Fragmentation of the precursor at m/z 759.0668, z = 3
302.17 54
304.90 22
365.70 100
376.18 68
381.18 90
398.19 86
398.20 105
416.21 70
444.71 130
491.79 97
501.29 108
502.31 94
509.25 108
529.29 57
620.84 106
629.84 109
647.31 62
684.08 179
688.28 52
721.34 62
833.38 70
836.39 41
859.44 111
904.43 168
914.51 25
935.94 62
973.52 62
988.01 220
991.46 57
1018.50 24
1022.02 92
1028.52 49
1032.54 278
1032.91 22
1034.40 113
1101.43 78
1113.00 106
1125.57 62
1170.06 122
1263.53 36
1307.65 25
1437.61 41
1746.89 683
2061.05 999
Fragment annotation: y7 833.38, y8 904.43, y9++ 509.25, y11++ 647.31, y15 1746.89, y18 2061.05, b3 302.17, b4 416.21, b5 529.29, b9++ 491.79, b11++ 629.84, y18-H2O++ 1022.02, b4-H2O 398.20, b11-H2O++ 620.84, int VEF 376.18
ID: TISNIPTRVEFIAGEELEEK
Probability correct: 0.90
PTMs: none | Precursor error: +1.9 ppm | Bonds covered: 8 of 19 | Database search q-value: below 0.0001 | Protein: TonB-dependent receptor, plug (Fjoh_3092, A5FFB9) | Species: Flavobacterium johnsoniae | Order not shown by the fragments: T1-I2, P6-V9, E10-F11, G14-K20

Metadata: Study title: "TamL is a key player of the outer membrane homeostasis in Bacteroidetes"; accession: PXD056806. The analysed material came from Flavobacterium johnsoniae. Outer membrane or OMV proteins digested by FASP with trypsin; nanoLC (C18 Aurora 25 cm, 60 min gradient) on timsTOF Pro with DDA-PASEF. The sample: medium: CYE medium. Digested with trypsin. These spectra were measured on timsTOF Pro.